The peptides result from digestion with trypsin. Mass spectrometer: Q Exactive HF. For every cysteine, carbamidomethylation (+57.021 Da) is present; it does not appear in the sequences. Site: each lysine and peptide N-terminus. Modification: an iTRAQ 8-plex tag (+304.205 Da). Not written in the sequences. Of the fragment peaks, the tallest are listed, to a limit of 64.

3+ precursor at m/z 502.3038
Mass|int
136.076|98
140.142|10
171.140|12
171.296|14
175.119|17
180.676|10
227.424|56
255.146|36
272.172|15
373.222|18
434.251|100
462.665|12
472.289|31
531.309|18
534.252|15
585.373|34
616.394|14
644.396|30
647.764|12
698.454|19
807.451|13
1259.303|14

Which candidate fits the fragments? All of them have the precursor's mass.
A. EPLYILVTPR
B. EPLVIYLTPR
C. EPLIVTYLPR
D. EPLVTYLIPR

Pick A, EPLYILVTPR. Ion types: b and y; matched: 10 for A, 6 for B, 5 for C and 5 for D.

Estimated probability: 99%
Peaks accounted for:
136.076,imm(Y)
175.119,y1
255.146,y2-NH3
272.172,y2
373.222,y3
434.251,b1
472.289,y4
531.309,b2
585.373,y5
616.394,a3
644.396,b3
698.454,y6
807.451,b4